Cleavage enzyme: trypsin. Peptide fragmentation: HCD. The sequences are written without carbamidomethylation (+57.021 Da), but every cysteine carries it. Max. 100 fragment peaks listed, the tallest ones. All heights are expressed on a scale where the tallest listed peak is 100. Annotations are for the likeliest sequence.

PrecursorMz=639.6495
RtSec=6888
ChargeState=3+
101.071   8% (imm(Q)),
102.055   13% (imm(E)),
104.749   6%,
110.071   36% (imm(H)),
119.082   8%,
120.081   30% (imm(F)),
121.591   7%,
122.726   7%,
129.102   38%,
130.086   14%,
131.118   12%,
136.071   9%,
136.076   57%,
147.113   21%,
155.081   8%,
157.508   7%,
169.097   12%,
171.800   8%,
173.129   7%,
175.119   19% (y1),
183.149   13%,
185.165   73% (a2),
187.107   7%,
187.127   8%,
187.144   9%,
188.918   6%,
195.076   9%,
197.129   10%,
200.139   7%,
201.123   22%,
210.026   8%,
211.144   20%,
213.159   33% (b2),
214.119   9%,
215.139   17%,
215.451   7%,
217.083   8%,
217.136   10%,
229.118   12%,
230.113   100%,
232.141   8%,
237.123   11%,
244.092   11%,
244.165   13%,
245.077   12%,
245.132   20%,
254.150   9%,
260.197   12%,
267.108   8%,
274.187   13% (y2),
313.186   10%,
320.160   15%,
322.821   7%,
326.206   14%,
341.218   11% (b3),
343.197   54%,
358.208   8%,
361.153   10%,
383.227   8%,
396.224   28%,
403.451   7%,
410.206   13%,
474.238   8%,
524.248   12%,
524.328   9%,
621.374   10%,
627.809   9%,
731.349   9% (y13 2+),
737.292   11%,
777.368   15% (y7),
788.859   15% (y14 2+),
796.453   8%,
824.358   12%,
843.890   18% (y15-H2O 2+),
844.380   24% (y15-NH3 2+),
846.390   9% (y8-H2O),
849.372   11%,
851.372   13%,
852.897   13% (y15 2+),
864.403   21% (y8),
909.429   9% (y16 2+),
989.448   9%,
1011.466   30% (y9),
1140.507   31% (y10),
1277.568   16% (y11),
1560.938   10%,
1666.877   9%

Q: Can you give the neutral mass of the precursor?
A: In daltons, 1915.927, from (m/z − 1.00728) × 3.

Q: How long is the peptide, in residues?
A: Length: 17 residues.

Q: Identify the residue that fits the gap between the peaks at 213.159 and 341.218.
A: The distance between the peaks is 128.059, which fits the residue mass of glutamine (Q), 128.059.

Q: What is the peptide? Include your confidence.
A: VLQDAIHEFSGTSEEVR (99%)

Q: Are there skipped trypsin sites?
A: It has none.

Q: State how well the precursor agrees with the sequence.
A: The expected m/z is 639.6498, making the error -0.5 ppm.

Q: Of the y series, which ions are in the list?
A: y1, y2, y7, y8, y9, y10, y11, y13, y14, y15 and y16.